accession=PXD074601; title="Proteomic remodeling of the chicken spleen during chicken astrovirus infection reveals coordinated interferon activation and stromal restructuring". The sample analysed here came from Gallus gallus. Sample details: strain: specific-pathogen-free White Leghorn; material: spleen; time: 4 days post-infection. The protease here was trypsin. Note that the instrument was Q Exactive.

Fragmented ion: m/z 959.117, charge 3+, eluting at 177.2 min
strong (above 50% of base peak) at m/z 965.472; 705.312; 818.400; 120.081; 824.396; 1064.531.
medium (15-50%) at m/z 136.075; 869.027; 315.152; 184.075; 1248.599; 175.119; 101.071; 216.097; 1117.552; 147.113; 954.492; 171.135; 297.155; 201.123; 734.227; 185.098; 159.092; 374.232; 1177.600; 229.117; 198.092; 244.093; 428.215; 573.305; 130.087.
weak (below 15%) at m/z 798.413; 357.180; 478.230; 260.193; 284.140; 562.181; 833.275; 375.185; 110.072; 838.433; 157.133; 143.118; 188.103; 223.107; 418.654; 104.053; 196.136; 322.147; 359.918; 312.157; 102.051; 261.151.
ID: NTVYLLFNPWC(+45.99)EGDIVFLSNEAER
Conf.: fairly confident
Modified residues: methylthio (MMTS) blocking on C11
Chemical formula: C130H191N31O39S2
Monoisotopic mass: 2874.3357 Da
Bond coverage: 9 of 23
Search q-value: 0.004
Protein: Protein-glutamine gamma-glutamyltransferase 4 (TGM4, A0A1D5P5P9)
Position in protein: 131-154
Fragment matches:
- Imm-F, 120.081
- Imm-Y, 136.075
- Imm-W, 159.092
- y1, 175.119
- y3(2+), 188.103
- int. TV, 201.123
- b2, 216.097
- int. DI, 229.117
- int. NE, 244.093
- int. PW, 284.140
- b3-H2O, 297.155
- b4, 478.230
- int. PWC(+45.99)E, 562.181
- b5-H2O, 573.305
- y6, 705.312
- int. PWC(+45.99)EGD, 734.227
- y7, 818.400
- y8, 965.472
- y9, 1064.531
- y10, 1177.600